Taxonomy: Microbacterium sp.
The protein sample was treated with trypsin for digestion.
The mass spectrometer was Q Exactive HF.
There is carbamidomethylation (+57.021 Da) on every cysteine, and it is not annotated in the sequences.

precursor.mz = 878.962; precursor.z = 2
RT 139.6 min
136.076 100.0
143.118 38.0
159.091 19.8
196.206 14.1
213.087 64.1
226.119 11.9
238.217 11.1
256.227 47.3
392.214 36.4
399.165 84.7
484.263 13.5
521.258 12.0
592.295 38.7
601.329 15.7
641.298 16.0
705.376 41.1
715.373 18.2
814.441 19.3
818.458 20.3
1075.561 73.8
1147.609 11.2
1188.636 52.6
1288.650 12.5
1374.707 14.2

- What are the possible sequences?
  1) GLPDWIEQLIAESTGK (99%)

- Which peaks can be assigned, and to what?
  internal PDW = 399.165 | y10 = 1075.561 | internal PD = 213.087 | y11 = 1188.636 | y7 = 705.376 | y6 = 592.295 | a2 = 143.118 | y4 = 392.214 | y8 = 818.458 | imm. W = 159.091 | y12 = 1374.707 | y5 = 521.258 | b10-H2O = 1147.609

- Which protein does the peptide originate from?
  Glucose-6-phosphate isomerase (RSA3_13615, A0A147F500, Microbacterium testaceum), residues 270 to 285 (not unique: other genes encoding it, 3).